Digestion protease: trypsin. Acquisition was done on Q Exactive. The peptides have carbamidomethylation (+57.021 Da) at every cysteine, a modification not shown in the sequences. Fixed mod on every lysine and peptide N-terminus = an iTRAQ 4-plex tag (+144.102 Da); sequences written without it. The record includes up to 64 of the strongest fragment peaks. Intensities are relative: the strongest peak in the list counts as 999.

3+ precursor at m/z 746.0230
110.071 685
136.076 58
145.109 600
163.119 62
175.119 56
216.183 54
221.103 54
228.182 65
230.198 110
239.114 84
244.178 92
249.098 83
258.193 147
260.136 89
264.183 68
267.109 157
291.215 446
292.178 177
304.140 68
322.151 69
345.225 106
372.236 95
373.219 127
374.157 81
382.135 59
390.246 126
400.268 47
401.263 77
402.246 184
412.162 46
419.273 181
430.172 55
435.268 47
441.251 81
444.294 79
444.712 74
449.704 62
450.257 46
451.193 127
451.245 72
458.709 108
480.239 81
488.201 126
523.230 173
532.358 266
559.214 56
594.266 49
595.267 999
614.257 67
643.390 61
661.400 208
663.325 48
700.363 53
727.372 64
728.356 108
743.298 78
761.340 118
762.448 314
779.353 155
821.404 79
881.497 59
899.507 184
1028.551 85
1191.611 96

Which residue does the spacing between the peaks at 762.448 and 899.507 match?
They sit 137.059 apart, and that matches histidine (H) (residue mass 137.059).

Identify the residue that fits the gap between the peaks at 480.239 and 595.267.
Peak-to-peak difference 115.028; matches aspartate (D), residue mass 115.027.

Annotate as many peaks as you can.
110.07 is immonium H; 136.08 is immonium Y; 145.11 is tag ion; 221.10 is int HT-18; 239.11 is int HT; 249.10 is int HE-18; 264.18 is a1; 267.11 is int HE; 291.22 is y1; 292.18 is b1; 304.14 is int PSH-18; 322.15 is int PSH; 401.26 is y2-18; 402.25 is y2-17; 412.16 is int HEY-18; 419.27 is y2; 430.17 is int HEY; 441.25 is y6-18^2; 449.70 is b7-18^2; 450.26 is y6^2; 451.19 is int PSHE; 458.71 is b7^2; 480.24 is b3; 523.23 is b8^2; 532.36 is y3; 559.21 is int HEYE; 595.27 is b4; 614.26 is int PSHEY; 643.39 is y4-18; 661.40 is y4; 743.30 is int PSHEYE; 761.34 is b6-18; 762.45 is y5; 779.35 is b6; 821.40 is y12^2; 881.50 is y6-18; 899.51 is y6; 1028.55 is y7; 1191.61 is y8

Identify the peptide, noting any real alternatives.
- FMGDPSHEYEHTELQK [0.99]

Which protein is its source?
Radial spoke head protein 9 homolog (Rsph9, Q9D9V4), residues 103 to 118.

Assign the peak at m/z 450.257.
The m/z 450.257 peak is y6^2, meaning the last 6 residues (HTELQK), charge 2+.